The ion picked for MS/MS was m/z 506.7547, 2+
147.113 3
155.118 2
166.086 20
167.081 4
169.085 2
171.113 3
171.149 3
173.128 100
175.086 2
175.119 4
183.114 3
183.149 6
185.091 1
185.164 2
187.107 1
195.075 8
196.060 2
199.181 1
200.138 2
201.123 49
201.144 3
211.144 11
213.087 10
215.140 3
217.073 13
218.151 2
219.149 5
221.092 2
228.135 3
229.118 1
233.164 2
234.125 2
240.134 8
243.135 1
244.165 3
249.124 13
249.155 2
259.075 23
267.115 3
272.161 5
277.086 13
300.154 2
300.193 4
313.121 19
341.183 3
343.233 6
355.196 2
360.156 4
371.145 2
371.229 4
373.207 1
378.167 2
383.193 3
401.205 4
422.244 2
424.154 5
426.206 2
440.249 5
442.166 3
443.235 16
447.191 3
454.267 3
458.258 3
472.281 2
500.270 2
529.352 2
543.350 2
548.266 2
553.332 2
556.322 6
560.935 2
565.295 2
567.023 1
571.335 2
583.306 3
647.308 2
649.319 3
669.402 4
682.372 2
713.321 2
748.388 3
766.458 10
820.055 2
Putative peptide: TVVTGIEM[Oxidation]F (99%)
Elemental formula: C45H73N9O15S
Mass error: +0.2 ppm
Bond coverage: 6 of 8
Species: Homo sapiens
Precursor neutral mass: 1011.495 Da
Termini: one end was not made by the enzyme
Fragment matches: 166.09 y1, 171.11 internal GI, 173.13 a2, 183.11 b2-H2O, 201.12 b2, 215.14 internal IE-CO, 243.14 internal IE, 249.12 y2-CH4SO, 259.08 internal EM[Oxidation]-H2O, 272.16 internal TGI, 277.09 internal EM[Oxidation], 300.15 internal GIE, 300.19 b3, 313.12 y2, 371.23 internal VTGI, 378.17 y3-CH4SO, 401.21 internal TGIE, 424.15 y3-H2O, 440.25 b5-H2O, 442.17 y3, 447.19 internal GIEM[Oxidation], 458.26 b5, 543.35 a6, 553.33 b6-H2O, 571.34 b6, 649.32 y6-CH4SO, 682.37 b7-H2O, 713.32 y6, 748.39 y7-CH4SO

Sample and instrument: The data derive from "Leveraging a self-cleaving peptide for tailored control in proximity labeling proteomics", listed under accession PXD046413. Sample source (organism): Homo sapiens. Sample details: material: cells; extract: streptavidin pull-down of biotinylated proteins. The protein sample was treated with trypsin for digestion. MS used: Q Exactive HF. These are deconvoluted peaks, so an ion of higher charge, the precursor included, can appear at its 1+ m/z.